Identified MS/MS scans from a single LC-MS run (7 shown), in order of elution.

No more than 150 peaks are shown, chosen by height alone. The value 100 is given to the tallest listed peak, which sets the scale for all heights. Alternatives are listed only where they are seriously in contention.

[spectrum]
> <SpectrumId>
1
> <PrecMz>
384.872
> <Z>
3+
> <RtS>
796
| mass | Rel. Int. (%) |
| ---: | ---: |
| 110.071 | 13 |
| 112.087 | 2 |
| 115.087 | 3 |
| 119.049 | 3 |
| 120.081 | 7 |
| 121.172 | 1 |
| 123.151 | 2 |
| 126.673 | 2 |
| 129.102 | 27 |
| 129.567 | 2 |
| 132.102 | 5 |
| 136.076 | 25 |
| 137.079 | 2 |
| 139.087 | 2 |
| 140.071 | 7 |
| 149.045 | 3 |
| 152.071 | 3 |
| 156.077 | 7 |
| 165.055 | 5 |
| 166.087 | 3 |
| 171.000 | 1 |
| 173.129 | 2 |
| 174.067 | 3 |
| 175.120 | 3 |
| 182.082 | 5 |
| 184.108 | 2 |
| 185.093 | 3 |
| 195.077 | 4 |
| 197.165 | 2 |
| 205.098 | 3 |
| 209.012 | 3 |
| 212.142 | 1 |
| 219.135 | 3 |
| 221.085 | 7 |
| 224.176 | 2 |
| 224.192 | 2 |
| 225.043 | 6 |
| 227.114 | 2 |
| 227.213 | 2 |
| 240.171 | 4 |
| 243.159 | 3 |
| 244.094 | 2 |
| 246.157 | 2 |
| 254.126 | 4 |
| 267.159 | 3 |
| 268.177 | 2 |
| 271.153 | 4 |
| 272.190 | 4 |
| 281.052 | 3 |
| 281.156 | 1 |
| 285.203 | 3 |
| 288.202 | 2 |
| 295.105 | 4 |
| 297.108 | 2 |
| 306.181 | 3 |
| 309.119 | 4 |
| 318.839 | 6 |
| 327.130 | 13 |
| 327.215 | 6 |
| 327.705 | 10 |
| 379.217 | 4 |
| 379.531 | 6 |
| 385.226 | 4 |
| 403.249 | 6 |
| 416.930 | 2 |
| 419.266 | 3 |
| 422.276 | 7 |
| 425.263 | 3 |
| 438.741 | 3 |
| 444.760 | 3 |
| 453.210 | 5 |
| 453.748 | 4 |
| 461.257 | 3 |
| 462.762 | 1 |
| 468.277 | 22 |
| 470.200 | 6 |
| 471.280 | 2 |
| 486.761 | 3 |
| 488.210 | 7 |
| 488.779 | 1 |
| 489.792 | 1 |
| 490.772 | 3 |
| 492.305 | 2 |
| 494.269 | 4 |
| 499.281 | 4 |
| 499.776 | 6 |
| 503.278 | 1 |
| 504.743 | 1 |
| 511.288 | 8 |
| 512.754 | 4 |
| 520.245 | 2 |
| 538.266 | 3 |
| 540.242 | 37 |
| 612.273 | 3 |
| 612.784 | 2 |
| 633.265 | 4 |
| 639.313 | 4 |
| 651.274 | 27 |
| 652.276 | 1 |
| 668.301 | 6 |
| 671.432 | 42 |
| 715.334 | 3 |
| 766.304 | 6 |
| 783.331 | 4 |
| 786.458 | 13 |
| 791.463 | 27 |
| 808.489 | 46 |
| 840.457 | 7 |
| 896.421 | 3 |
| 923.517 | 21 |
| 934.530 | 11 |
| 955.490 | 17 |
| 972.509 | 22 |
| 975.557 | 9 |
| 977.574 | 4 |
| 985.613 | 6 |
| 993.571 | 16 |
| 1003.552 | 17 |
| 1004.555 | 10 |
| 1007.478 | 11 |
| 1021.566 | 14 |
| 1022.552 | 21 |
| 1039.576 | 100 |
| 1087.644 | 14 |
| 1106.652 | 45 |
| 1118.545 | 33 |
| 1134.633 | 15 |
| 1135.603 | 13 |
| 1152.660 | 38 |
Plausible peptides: {"KKIDQSRDY": "high, 99%"}
Mods: none
Elemental formula: C49H81N15O17
Monoisotopic mass: 1151.5935 Da
Share of listed intensity explained: 18%
Bond coverage: 8 of 8
Observed mass: 1151.594 Da
Fragment assignments:
m/z 112.087: immonium R-NH3
m/z 129.102: b2²⁺
m/z 136.076: immonium Y
m/z 137.079: immonium Y M+1
m/z 182.082: y1
m/z 240.171: b2-NH3
m/z 243.159: b4²⁺
m/z 297.108: y2
m/z 453.210: y3
m/z 468.277: b4-NH3
m/z 512.754: y8²⁺
m/z 540.242: y4
m/z 651.274: y5-NH3
m/z 652.276: y5-NH3 M+1
m/z 668.301: y5
m/z 766.304: y6-NH3
m/z 783.331: y6
m/z 896.421: y7
m/z 1007.478: y8-NH3

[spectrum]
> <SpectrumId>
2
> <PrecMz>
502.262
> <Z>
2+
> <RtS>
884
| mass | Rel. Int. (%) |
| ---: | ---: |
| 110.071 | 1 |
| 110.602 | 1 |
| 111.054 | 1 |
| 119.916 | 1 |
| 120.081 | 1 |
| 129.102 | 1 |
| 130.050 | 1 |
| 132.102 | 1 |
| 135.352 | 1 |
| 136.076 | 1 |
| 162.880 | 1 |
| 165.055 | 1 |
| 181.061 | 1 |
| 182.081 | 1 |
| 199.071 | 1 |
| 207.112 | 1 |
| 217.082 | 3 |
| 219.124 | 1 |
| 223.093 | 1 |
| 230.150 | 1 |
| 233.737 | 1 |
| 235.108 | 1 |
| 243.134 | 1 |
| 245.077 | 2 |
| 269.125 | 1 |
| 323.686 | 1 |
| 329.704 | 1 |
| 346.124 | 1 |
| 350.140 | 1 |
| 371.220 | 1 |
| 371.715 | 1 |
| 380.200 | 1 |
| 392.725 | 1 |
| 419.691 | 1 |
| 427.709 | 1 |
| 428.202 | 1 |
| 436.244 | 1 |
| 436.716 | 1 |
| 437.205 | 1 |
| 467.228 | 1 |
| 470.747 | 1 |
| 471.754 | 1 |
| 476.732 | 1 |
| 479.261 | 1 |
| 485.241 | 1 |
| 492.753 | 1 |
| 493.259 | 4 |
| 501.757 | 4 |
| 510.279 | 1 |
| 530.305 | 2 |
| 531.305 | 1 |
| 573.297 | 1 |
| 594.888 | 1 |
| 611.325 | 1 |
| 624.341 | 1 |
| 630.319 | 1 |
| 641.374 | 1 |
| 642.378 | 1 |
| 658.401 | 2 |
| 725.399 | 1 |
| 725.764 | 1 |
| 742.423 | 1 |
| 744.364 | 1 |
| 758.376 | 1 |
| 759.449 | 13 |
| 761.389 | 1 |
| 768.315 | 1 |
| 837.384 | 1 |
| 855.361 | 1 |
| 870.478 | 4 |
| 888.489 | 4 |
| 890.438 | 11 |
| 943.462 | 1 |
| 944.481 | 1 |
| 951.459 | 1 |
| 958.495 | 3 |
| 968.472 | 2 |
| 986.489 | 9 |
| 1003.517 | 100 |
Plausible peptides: {"DETKRNQL": "high, 99%"}
Mods: none
Elemental formula: C40H70N14O16
Monoisotopic mass: 1002.5094 Da
Share of listed intensity explained: 73%
Bond coverage: 7 of 7
Observed mass: 1002.509 Da
Fragment assignments:
m/z 132.102: y1
m/z 217.082: a2
m/z 243.134: y2-NH3
m/z 245.077: b2
m/z 329.704: y5²⁺
m/z 346.124: b3
m/z 371.220: y6-H2O²⁺
m/z 371.715: y6-NH3²⁺
m/z 427.709: b7-H2O²⁺
m/z 428.202: b7-NH3²⁺
m/z 436.716: b7²⁺
m/z 493.259: prec-H2O²⁺
m/z 530.305: y4
m/z 531.305: y4 M+1
m/z 630.319: b5
m/z 641.374: y5-NH3
m/z 642.378: y5-NH3 M+1
m/z 658.401: y5
m/z 742.423: y6-NH3
m/z 744.364: b6
m/z 759.449: y6
m/z 870.478: y7-H2O
m/z 888.489: y7
m/z 1003.517: prec

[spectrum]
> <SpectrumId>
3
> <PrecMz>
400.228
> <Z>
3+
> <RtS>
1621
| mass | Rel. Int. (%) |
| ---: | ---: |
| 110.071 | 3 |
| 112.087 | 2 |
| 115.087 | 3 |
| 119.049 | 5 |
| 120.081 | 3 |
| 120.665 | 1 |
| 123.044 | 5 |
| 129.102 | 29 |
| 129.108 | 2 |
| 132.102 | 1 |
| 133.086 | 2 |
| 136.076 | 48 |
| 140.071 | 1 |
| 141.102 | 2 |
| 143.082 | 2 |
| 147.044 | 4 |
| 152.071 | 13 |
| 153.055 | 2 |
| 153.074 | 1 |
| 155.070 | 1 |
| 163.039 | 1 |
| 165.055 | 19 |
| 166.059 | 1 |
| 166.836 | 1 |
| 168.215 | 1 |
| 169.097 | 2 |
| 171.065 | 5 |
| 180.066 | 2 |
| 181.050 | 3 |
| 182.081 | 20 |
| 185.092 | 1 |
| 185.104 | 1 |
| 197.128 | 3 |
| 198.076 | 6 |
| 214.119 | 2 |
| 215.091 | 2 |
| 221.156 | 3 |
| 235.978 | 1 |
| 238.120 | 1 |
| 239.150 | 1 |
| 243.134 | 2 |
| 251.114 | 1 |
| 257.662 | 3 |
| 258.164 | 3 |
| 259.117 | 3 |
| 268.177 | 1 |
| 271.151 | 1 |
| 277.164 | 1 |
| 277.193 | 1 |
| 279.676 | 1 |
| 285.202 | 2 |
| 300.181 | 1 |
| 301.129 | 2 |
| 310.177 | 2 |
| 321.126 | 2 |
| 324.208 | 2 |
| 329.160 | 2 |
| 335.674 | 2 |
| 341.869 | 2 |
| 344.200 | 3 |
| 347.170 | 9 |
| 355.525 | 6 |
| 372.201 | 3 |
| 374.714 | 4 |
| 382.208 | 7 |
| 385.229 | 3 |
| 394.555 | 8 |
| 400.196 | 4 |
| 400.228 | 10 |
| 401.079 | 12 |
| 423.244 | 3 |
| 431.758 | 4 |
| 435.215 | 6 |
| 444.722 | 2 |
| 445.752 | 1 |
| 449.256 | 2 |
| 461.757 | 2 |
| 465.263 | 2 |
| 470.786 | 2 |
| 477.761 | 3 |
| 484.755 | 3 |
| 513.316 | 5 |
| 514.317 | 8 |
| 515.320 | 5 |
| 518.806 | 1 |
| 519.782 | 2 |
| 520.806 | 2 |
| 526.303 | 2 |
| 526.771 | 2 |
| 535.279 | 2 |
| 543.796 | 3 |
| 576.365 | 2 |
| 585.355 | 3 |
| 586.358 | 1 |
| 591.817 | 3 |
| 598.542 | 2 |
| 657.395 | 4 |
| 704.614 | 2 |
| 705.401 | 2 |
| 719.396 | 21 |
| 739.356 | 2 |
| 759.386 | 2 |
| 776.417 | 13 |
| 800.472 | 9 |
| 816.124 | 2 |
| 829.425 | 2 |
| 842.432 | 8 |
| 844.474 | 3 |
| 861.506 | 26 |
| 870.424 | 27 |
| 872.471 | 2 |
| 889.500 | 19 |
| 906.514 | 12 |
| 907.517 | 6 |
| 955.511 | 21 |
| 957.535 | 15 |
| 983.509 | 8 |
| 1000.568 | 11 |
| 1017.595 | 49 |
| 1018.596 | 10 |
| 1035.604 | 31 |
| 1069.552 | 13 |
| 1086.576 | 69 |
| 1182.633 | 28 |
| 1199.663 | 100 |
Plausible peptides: {"RKRYDGLKY": "high, 99%"}
Mods: none
Elemental formula: C54H87N17O14
Monoisotopic mass: 1197.6618 Da
Share of listed intensity explained: 28%
Bond coverage: 6 of 8
Observed mass: 1197.662 Da
Fragment assignments:
m/z 112.087: immonium R-NH3
m/z 136.076: immonium Y
m/z 182.081: y1
m/z 221.156: b3²⁺
m/z 268.177: b2-NH3
m/z 285.202: b2
m/z 310.177: y2
m/z 394.555: prec-NH3³⁺
m/z 400.228: prec³⁺
m/z 719.396: b5
m/z 759.386: b6-NH3
m/z 776.417: b6
m/z 861.506: a7
m/z 872.471: b7-NH3
m/z 889.500: b7
m/z 1000.568: b8-NH3
m/z 1017.595: b8
m/z 1018.596: b8 M+1

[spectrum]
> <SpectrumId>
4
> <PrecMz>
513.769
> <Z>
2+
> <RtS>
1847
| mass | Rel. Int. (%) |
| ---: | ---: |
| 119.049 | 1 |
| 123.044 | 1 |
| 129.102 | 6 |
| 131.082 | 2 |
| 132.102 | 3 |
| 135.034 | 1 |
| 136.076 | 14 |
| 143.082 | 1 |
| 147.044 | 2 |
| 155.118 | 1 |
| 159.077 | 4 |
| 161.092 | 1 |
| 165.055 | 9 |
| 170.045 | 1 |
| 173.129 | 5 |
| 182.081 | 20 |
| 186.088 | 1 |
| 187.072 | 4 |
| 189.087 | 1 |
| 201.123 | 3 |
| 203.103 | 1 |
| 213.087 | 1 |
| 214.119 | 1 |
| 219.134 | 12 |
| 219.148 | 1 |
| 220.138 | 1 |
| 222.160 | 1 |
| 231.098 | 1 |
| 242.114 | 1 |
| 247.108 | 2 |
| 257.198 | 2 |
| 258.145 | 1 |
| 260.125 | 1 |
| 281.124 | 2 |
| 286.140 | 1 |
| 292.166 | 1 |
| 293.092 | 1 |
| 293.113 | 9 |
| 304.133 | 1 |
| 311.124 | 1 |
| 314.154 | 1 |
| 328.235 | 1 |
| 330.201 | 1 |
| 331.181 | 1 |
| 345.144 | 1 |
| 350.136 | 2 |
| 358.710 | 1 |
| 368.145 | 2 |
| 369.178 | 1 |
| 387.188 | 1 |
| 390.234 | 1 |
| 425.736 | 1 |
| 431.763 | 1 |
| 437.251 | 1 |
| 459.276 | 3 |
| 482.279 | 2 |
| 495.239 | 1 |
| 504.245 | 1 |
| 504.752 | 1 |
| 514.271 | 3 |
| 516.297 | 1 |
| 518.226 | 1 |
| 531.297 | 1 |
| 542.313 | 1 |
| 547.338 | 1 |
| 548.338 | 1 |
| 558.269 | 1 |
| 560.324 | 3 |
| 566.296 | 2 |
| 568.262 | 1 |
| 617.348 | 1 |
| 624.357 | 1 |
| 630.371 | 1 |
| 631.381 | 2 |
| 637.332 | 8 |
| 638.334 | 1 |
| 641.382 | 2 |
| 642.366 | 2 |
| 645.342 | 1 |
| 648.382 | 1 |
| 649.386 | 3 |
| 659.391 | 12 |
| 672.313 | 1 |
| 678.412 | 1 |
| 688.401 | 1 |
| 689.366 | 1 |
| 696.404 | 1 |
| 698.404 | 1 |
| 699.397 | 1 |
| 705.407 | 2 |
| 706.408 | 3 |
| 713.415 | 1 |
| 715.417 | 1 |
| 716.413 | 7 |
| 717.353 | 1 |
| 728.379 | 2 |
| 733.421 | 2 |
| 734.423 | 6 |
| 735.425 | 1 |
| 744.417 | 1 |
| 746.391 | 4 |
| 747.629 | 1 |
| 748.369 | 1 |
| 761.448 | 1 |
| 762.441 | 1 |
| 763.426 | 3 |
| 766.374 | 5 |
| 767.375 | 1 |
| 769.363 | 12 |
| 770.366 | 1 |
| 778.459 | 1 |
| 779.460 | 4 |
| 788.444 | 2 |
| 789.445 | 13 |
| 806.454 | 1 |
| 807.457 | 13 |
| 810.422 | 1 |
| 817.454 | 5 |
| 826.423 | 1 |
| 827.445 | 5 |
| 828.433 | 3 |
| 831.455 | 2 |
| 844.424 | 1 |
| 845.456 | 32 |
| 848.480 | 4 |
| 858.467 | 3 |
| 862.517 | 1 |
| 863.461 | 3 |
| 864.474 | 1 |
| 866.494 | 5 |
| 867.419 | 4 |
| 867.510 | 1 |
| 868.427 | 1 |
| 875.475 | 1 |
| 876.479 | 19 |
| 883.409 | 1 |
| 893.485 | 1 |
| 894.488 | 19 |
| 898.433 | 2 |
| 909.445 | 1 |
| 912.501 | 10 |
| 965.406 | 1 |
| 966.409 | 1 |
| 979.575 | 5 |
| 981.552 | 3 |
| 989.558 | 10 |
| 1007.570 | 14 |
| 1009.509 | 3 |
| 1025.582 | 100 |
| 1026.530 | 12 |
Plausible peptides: {"KKAMTVGEY": "high, 99%"}
Mods: none
Elemental formula: C45H75N11O14S
Monoisotopic mass: 1025.5216 Da
Share of listed intensity explained: 25%
Bond coverage: 8 of 8
Observed mass: 1025.523 Da
Fragment assignments:
m/z 136.076: immonium Y
m/z 182.081: y1
m/z 257.198: b2
m/z 258.145: internal-TVG
m/z 286.140: internal-VGE
m/z 293.113: y2-H2O
m/z 304.133: internal-AMT
m/z 311.124: y2
m/z 328.235: b3
m/z 330.201: b6²⁺
m/z 331.181: internal-KAM
m/z 350.136: y3-H2O
m/z 358.710: b7²⁺
m/z 368.145: y3
m/z 387.188: internal-TVGE
m/z 459.276: b4
m/z 542.313: b5-H2O
m/z 560.324: b5
m/z 568.262: y5
m/z 641.382: b6-H2O
m/z 642.366: b6-NH3
m/z 659.391: b6
m/z 698.404: b7-H2O
m/z 716.413: b7
m/z 827.445: b8-H2O
m/z 828.433: b8-NH3
m/z 845.456: b8
m/z 898.433: y8
m/z 1026.530: prec
Probably co-isolated: YKRVTGTSL [z=2] - y1 132.102, y2 219.134, b2 292.166, b4 547.338, b5 648.382, b6 705.407, y7 733.421, b7 806.454, b8 893.485

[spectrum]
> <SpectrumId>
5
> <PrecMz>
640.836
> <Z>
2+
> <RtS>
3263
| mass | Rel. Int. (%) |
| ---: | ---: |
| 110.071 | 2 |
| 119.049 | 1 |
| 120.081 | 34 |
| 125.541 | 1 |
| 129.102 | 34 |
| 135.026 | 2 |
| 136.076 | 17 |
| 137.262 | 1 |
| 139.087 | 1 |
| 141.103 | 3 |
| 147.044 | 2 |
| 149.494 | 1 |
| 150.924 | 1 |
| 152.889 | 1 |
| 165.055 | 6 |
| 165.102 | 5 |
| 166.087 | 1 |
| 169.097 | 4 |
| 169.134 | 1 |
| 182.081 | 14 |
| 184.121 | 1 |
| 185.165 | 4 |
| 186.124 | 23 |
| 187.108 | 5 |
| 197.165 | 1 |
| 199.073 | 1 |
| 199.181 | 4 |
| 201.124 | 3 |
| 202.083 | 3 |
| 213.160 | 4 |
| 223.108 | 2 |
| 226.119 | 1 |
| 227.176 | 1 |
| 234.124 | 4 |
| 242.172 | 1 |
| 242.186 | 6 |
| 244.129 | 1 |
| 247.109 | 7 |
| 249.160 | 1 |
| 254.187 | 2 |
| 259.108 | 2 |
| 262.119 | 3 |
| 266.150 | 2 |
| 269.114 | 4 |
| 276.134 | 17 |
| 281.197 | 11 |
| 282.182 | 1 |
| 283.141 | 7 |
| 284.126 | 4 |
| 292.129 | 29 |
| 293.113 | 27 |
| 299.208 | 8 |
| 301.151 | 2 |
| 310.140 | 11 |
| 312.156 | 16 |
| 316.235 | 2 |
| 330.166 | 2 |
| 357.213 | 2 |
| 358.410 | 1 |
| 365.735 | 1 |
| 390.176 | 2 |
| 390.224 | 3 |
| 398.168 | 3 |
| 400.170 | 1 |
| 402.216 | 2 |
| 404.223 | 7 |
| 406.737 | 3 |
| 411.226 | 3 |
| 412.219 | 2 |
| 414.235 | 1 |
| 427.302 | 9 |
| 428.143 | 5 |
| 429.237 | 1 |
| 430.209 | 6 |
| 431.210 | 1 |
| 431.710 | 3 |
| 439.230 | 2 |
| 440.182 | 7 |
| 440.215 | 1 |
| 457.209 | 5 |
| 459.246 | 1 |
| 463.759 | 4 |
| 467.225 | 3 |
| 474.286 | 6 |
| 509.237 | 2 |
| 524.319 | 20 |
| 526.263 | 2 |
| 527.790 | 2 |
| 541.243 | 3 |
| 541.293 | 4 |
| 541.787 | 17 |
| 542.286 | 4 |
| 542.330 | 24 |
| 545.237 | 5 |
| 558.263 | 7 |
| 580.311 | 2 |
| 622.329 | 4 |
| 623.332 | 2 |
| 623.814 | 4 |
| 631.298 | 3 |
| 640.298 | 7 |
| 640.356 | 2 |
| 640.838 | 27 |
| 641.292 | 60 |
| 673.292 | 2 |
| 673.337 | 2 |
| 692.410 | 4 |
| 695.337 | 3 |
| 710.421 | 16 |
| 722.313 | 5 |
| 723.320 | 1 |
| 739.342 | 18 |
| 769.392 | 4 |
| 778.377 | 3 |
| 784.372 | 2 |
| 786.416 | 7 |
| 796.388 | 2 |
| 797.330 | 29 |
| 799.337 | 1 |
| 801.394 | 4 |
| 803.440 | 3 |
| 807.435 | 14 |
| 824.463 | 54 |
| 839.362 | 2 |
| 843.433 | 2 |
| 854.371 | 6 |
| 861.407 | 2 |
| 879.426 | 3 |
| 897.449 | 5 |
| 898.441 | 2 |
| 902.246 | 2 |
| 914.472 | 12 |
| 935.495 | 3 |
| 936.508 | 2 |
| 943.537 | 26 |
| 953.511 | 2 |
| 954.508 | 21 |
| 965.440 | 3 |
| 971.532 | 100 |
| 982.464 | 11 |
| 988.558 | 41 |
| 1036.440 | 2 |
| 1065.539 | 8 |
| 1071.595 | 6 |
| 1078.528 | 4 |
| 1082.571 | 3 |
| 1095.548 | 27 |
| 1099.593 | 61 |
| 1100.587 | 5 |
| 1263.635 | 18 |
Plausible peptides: {"GKLKDPANFQY": "high, 99%"}
Mods: none
Elemental formula: C59H89N15O17
Monoisotopic mass: 1279.6561 Da
Share of listed intensity explained: 62%
Bond coverage: 8 of 10
Observed mass: 1279.657 Da
Fragment assignments:
m/z 120.081: immonium F
m/z 136.076: immonium Y
m/z 169.097: b2-NH3
m/z 182.081: y1
m/z 186.124: b2
m/z 234.124: internal-NF-CO
m/z 242.186: internal-KL
m/z 244.129: internal-KD
m/z 262.119: internal-NF
m/z 276.134: internal-FQ
m/z 281.197: b3-H2O
m/z 282.182: b3-NH3
m/z 283.141: internal-PAN
m/z 284.126: internal-DPA
m/z 292.129: y2-H2O
m/z 293.113: y2-NH3
m/z 299.208: b3
m/z 310.140: y2
m/z 357.213: internal-LKD
m/z 390.176: internal-NFQ
m/z 398.168: internal-DPAN
m/z 404.223: b8-NH3²⁺
m/z 412.219: internal-KDPA
m/z 427.302: b4
m/z 430.209: internal-PANF
m/z 431.210: internal-PANF M+1
m/z 440.182: y3-NH3
m/z 457.209: y3
m/z 524.319: b5-H2O
m/z 541.293: b10-H2O²⁺
m/z 541.787: b10-NH3²⁺
m/z 542.286: b10-NH3²⁺ M+1
m/z 542.330: b5
m/z 640.838: prec²⁺
m/z 692.410: b7-H2O
m/z 710.421: b7
m/z 722.313: y6-NH3
m/z 723.320: y6-NH3 M+1
m/z 739.342: y6
m/z 807.435: b8-NH3
m/z 824.463: b8
m/z 854.371: y7
m/z 943.537: a9
m/z 954.508: b9-NH3
m/z 965.440: y8-NH3
m/z 971.532: b9
m/z 982.464: y8
m/z 1071.595: a10
m/z 1078.528: y9-NH3
m/z 1082.571: b10-NH3
m/z 1095.548: y9
m/z 1099.593: b10

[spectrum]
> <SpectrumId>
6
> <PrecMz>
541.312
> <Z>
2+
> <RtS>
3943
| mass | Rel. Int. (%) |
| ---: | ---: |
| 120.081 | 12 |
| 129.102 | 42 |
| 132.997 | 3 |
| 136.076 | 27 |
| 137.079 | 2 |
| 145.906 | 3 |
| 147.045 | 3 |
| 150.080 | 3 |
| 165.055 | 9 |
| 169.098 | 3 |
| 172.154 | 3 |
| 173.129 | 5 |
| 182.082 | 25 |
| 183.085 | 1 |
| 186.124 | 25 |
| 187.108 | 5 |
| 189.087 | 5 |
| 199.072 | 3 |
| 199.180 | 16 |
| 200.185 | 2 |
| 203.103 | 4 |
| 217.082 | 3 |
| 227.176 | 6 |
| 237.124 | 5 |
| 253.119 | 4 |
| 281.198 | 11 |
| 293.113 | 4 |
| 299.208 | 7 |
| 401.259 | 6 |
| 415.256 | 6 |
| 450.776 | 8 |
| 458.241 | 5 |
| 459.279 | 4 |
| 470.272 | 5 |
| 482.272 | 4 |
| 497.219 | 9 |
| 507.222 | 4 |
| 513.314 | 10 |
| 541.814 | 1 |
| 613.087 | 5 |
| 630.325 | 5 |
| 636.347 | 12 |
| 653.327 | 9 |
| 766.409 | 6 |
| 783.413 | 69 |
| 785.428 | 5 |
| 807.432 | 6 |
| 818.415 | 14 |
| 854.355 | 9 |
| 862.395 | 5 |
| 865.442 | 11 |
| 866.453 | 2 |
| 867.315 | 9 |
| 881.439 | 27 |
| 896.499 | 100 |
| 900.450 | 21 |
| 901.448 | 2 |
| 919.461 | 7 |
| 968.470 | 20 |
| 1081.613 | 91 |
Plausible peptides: {"GKLFNRIAY": "high, 99%"}
Mods: none
Elemental formula: C51H80N14O12
Monoisotopic mass: 1080.6080 Da
Share of listed intensity explained: 54%
Bond coverage: 5 of 8
Observed mass: 1080.609 Da
Fragment assignments:
m/z 120.081: immonium F
m/z 136.076: immonium Y
m/z 137.079: immonium Y M+1
m/z 169.098: b2-NH3
m/z 182.082: y1
m/z 183.085: y1 M+1
m/z 186.124: b2
m/z 253.119: y2
m/z 281.198: b3-H2O
m/z 299.208: b3
m/z 415.256: b7²⁺
m/z 450.776: b8²⁺
m/z 636.347: y5
m/z 783.413: y6
m/z 896.499: y7
m/z 1081.613: prec

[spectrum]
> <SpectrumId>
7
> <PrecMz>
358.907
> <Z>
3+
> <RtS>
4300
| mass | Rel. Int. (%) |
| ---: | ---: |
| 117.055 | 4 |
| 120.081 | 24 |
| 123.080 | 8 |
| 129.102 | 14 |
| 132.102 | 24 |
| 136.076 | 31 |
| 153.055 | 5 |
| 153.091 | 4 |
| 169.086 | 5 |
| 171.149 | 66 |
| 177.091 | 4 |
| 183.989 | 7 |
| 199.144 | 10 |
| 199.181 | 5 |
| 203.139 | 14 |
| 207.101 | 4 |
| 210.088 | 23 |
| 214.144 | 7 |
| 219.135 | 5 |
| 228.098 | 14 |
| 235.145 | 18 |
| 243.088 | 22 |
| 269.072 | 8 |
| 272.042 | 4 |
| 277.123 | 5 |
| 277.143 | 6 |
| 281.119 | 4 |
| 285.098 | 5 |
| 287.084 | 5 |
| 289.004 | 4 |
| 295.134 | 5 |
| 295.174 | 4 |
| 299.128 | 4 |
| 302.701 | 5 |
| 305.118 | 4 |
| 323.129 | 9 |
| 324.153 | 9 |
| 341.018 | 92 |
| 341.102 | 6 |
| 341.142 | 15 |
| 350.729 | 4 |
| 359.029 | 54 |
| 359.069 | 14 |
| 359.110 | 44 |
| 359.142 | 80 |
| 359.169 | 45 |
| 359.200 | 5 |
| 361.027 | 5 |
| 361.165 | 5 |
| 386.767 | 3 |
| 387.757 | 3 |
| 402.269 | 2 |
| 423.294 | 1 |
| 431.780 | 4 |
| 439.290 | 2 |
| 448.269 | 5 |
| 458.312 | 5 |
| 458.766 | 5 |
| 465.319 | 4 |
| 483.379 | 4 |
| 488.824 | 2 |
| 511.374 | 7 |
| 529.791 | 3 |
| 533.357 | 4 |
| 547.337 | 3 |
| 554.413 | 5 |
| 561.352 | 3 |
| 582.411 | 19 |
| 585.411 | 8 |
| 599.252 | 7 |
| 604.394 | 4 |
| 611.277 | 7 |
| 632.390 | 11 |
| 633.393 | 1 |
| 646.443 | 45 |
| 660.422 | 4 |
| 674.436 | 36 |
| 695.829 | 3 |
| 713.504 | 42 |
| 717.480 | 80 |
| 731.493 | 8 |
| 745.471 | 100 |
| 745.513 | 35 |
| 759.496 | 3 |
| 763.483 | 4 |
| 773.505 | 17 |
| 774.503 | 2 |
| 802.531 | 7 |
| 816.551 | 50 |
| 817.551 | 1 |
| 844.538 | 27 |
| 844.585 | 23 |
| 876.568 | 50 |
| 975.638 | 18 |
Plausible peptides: {"VVYKRLIAL": "high, 99%"}
Mods: none
Elemental formula: C52H91N13O11
Monoisotopic mass: 1073.6961 Da
Share of listed intensity explained: 19%
Bond coverage: 6 of 8
Observed mass: 1073.699 Da
Fragment assignments:
m/z 132.102: y1
m/z 136.076: immonium Y
m/z 171.149: a2
m/z 199.144: b2
m/z 203.139: y2
m/z 448.269: internal-YKR
m/z 511.374: internal-KRLI
m/z 547.337: internal-VYKR
m/z 561.352: internal-YKRL
m/z 585.411: y5
m/z 713.504: y6
m/z 876.568: y7
m/z 975.638: y8

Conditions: This one is from Homo sapiens. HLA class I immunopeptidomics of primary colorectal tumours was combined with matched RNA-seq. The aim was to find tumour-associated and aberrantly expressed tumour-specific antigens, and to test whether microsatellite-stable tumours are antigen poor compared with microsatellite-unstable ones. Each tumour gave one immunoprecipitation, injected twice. Sample conditions: material: primary tumor tissue (colon); clinical group: colorectal adenocarcinoma; extract: HLA class I peptides (W6/32 immunoprecipitation). Digestion enzyme: none used. Spectra were acquired on Orbitrap Ascend.